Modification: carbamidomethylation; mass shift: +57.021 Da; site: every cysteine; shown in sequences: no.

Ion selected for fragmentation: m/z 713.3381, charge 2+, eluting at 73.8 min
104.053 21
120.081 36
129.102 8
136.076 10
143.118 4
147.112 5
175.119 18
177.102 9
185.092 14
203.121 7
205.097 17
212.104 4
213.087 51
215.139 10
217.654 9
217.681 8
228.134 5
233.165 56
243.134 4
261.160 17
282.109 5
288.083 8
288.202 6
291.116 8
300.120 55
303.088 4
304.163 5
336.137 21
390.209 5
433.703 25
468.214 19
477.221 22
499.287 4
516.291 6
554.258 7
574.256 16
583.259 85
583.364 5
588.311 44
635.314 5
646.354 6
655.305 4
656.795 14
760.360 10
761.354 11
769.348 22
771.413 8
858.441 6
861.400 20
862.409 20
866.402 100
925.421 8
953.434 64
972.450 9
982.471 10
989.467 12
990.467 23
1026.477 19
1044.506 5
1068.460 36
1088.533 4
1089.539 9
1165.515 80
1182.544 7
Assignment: IFPDSPGGTSYER
Conf.: 99%
Other candidates: none
Modified residues: none; Molecular formula: C63H92N16O22; Monoisotopic mass: 1424.6572 Da; Mass error: +3.1 ppm; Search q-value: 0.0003; Source protein: NADH dehydrogenase [ubiquinone] 1 beta subcomplex subunit 9 (NDUFB9, Q9Y6M9); Location: 81-93; Taxon: Homo sapiens; Observed mass: 1424.662 Da; Residues the ladder does not order: S10-Y11
Labelled peaks: 175.119 y1 | 304.163 y2 | 554.258 y4 | 655.305 y5 | 769.348 y7 | 866.402 y8 | 433.703 y8²⁺ | 953.434 y9 | 477.221 y9²⁺ | 1068.460 y10 | 1165.515 y11 | 583.259 y11²⁺ | 656.795 y12²⁺ | 261.160 b2 | 468.214 y9-H2O²⁺ | 574.256 y11-H2O²⁺ | 233.165 a2 | 185.092 internal SP | 212.104 internal PGG | 213.087 internal PD | 282.109 internal PDS-H2O | 300.120 internal PDS | 120.081 imm. F | 136.076 imm. Y

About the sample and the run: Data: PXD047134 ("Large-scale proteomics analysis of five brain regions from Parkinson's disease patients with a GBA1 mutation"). This one is from Homo sapiens. Recorded for this sample: material: brain tissue; clinical group: idiopathic Parkinson's disease. Protease used: trypsin. Acquisition: HCD on Q Exactive HF.